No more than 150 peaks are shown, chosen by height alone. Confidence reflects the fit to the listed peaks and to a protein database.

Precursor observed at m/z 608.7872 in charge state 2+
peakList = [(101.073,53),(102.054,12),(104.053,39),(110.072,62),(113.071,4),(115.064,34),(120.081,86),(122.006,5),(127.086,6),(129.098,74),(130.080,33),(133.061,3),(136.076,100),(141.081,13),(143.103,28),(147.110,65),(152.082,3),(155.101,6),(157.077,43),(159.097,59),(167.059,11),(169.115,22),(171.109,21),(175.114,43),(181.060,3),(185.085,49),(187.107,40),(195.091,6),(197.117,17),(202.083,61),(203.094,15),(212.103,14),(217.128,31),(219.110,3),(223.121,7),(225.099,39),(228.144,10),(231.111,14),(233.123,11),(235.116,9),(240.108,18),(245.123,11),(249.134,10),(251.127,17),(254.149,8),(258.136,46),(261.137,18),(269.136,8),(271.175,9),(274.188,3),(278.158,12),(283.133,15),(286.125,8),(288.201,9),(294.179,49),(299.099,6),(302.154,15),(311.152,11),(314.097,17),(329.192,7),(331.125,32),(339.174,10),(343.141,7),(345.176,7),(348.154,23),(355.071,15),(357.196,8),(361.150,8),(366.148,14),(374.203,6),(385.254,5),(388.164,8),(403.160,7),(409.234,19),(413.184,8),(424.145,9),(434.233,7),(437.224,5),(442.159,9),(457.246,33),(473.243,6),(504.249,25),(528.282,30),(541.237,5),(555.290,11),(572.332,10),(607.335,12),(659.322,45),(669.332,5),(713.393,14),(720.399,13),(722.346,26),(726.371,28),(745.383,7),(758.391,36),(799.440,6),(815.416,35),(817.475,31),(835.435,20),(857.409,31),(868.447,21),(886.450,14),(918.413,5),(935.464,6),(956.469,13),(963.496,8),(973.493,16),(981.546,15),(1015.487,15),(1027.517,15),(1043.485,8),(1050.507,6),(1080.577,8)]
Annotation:
ion	m/z
E immonium	102.05
M immonium	104.05
F immonium	120.08
Y immonium	136.08
b2	202.08
y2	294.18
int(VMA)	302.15
b3-17	314.10
b3	331.13
int(MAY)	366.15
b4-17	442.16
y3	457.25
y4	528.28
y5	659.32
y6	758.39
y7	886.45
y8	1015.49
Candidate: SNEQVMAYFK
Reliability: 0.99
Chemical formula: C54H81N13O17S
Matched intensity: 27%
Cleavages seen: 7 of 9
Taxon: Gallus gallus
Residues the ladder does not order: S1-N2, F9-K10

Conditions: Species: Gallus gallus. The peptides result from digestion with trypsin. Spectra were acquired on Q Exactive.